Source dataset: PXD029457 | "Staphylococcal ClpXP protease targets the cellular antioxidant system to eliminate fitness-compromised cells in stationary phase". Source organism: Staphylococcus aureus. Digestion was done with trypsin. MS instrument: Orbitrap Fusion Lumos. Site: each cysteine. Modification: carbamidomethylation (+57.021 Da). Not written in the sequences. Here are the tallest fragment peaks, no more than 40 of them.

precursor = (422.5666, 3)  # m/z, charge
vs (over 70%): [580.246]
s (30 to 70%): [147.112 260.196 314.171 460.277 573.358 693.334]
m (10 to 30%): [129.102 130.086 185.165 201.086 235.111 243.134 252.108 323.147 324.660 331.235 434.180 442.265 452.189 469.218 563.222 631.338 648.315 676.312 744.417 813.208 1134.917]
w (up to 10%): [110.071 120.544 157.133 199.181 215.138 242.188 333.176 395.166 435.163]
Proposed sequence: ANHEQIIEAIK
Conf.: 99%
Could also be: none in contention
Mods: none
Monoisotopic mass: 1264.6776 Da
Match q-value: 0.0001
Protein match: Large ribosomal subunit protein bL12 (rplL, P66061)
Protein positions: 2-12
Taxon: Staphylococcus aureus
Matched peaks:
ion	m/z
b5	580.246
y4	460.277
y5	573.358
y1	147.112
b6	693.334
IEA internal	314.171
y2	260.196
y3	331.235
EA internal	201.086
b4	452.189
y4-H2O	442.265
IE internal	243.134
b3	323.147
b6-NH3	676.312
y1-H2O	129.102
b5-NH3	563.222
y1-NH3	130.086
b4-H2O	434.180
NH internal	252.108
HEQ internal	395.166
b4-NH3	435.163
IE-CO internal	215.138
imm. H	110.071
y2-H2O	242.188